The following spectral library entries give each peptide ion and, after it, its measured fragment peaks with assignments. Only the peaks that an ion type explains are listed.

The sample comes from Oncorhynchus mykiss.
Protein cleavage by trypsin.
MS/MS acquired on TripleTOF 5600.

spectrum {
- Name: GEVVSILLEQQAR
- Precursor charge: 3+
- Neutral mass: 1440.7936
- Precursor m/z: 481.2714
[229.126, 1012] y2-NH3
[246.156, 1012] y2
[286.145, 2048] b3
[374.213, 2024] y3
[485.247, 2529] y4-NH3
[502.277, 4888] y4
[631.310, 10000] y5
[744.403, 3757] y6
[857.488, 3591] y7
[970.582, 506] y8
[1057.609, 3091] y9
}
Confidence: 99%

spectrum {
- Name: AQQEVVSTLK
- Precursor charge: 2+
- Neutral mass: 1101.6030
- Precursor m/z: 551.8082
[240.097, 655] QE-H2O internal
[258.110, 1315] QE internal
[328.157, 823] b3
[357.178, 518] QEV internal
[361.242, 785] y3
[448.277, 1445] y4
[457.198, 654] b4
[547.354, 3291] y5
[646.414, 1749] y6
[758.419, 518] y7-NH3
[775.456, 3767] y7
[885.501, 630] y8-H2O
[886.502, 2905] y8-NH3
[903.510, 10000] y8
[1014.546, 1438] y9-NH3
[1102.611, 1592] precursor
}
Confidence: 99%

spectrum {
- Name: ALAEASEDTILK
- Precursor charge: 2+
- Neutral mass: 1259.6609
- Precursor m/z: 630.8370
[201.089, 1233] AE internal
[217.083, 406] SE internal
[256.166, 941] b3
[260.201, 1003] y2
[272.123, 751] AEA internal
[314.170, 280] LAE internal
[332.106, 292] SED internal
[357.213, 378] a4
[373.284, 538] y3
[385.206, 784] b4
[456.247, 342] b5
[474.332, 731] y4
[538.776, 248] y10(2+)
[718.398, 869] y6
[805.422, 5557] y7
[858.458, 436] y8-H2O
[876.464, 6416] y8
[987.502, 1044] y9-H2O
[1005.507, 4238] y9
[1058.533, 529] y10-H2O
[1076.546, 10000] y10
}
Confidence: 99%

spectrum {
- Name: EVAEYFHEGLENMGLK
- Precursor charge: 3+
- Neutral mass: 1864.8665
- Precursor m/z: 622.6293
[201.126, 10000] a2
[229.121, 2288] b2
[282.144, 2817] b3-H2O
[317.221, 2798] y3
[562.311, 1909] y5
[564.282, 5767] y10(2+)
[637.807, 2268] y11(2+)
[673.331, 2306] y6-H2O
[691.337, 3423] y6
[719.346, 4587] y12(2+)
[819.390, 4990] y14(2+)
[861.438, 9941] y8
[972.480, 2288] y9-H2O
[990.494, 3882] y9
[1127.568, 2291] y10
[1274.630, 1157] y11
}
Confidence: 99%